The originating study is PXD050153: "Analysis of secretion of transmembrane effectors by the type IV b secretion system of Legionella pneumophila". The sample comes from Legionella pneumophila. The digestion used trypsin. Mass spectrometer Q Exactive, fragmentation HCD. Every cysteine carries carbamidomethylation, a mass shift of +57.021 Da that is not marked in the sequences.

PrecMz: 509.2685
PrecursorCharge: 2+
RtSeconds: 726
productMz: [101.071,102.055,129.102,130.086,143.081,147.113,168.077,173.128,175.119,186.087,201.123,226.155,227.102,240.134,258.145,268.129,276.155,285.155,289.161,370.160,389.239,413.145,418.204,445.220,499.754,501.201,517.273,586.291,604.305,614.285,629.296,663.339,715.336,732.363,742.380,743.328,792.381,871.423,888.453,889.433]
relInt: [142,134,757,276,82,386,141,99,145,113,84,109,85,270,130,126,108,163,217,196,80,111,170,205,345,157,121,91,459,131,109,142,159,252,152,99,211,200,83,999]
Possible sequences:
1. KPEE[Methyl]MLEK (85%)
2. anything else (15%)
Modifications: methylation on E4
Molecular formula: C44H76N10O15S
Calculated monoisotopic mass: 1016.5212 Da
Precursor mass error: +1.2 ppm
Explained intensity: 57%
Bond coverage: 6 of 7
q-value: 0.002
Assignments:
- immonium E, 102.055
- y1-18, 129.102
- y1-17, 130.086
- y1, 147.113
- b2, 226.155
- y2-18, 258.145
- y2, 276.155
- int. PEE[Methyl], 370.160
- y3, 389.239
- y7^2, 445.220
- int. PEE[Methyl]M, 501.201
- int. PEE[Methyl]ML, 614.285
- b5, 629.296
- y5, 663.339
- b6, 742.380
- int. PEE[Methyl]MLE, 743.328
- y6, 792.381
- b7, 871.423
- y7, 889.433